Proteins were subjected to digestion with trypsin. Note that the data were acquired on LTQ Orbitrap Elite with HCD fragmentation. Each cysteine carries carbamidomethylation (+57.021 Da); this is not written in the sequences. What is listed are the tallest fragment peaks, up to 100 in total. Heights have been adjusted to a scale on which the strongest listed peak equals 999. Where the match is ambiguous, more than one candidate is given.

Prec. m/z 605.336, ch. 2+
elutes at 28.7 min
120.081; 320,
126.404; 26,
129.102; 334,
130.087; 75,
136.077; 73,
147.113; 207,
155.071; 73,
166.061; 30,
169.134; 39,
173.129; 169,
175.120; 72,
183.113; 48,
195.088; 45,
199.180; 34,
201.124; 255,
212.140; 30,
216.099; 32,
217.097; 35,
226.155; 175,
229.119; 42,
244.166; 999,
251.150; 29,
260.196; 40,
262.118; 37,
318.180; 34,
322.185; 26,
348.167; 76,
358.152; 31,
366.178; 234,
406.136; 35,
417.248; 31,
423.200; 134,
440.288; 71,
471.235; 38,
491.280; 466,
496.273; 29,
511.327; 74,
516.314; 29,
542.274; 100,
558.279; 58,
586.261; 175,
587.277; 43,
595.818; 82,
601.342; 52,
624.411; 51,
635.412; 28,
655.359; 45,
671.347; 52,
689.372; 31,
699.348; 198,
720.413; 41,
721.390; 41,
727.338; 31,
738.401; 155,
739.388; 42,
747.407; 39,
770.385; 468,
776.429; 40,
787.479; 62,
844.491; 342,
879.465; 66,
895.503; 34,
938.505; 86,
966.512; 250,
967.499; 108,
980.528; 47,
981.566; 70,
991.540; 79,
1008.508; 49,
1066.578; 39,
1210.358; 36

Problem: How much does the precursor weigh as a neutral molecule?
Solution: Applying (m/z − 1.00728) × 2 yields 1208.657 Da.

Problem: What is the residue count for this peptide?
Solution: Residues: 11.

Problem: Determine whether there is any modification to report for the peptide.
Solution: No, none.

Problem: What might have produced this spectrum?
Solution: DIHGYLAPVPK (99%)

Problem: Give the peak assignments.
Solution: 244.166 y2; 770.385 b7; 491.280 y9++; 844.491 y8; 129.102 y1-H2O; 201.124 a2; 966.512 b9; 366.178 b3; 147.113 y1; 699.348 b6; 586.261 b5; 226.155 y2-H2O; 423.200 b4; 348.167 b3-H2O; 130.087 y1-NH3; 511.327 y5; 136.077 imm(Y); 440.288 y4; 787.479 y7; 624.411 y6; 195.088 int HG; 229.119 b2; 471.235 int IHGY; 358.152 int HGY; 251.150 int IH